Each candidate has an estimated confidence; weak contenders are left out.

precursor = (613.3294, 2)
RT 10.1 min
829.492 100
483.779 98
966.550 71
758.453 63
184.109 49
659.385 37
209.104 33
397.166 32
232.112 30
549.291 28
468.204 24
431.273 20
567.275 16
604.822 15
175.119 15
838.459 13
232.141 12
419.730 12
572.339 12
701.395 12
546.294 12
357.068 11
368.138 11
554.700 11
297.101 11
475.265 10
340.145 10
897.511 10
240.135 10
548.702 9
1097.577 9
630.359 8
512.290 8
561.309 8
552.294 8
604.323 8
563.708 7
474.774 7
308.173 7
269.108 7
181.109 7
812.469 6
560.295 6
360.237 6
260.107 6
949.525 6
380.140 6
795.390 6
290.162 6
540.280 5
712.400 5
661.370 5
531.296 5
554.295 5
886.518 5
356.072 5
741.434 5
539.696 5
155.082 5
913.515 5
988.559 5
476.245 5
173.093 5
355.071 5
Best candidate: (cam)-AMHAVIDRQK
Match probability: 0.85
Not ruled out: none found
Elemental formula: C51H88N18O15S | Theoretical neutral mass: 1224.6397 Da | Matched intensity: 65% | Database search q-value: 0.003 | From protein: Ribulose bisphosphate carboxylase large chain (rbcL, Q3C1J4) | Protein positions: 296-305
Interpreted peaks:
829.492: y7
483.779: y8^2
966.550: y8
758.453: y6
659.385: y5
209.104: internal-HA
397.166: b3
232.112: a2
468.204: b4
431.273: y3
567.275: b5
604.822: precursor-17^2
546.294: y4
475.265: y8-17^2
340.145: internal-MHA
1097.577: y9
604.323: precursor-18^2
474.774: y8-18^2
308.173: internal-HAV
269.108: internal-MH
181.109: internal-HA-28
812.469: y7-17
260.107: b2
949.525: y8-17
795.390: b7
540.280: b9^2
741.434: y6-17
476.245: b8^2

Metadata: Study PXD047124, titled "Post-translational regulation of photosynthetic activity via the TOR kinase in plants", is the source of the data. The analysed material came from Nicotiana benthamiana. Experimental condition: material: leaf; treatment: vehicle (DMSO). The proteins had been digested by trypsin. Tandem mass spectra were obtained on Q Exactive by means of HCD fragmentation.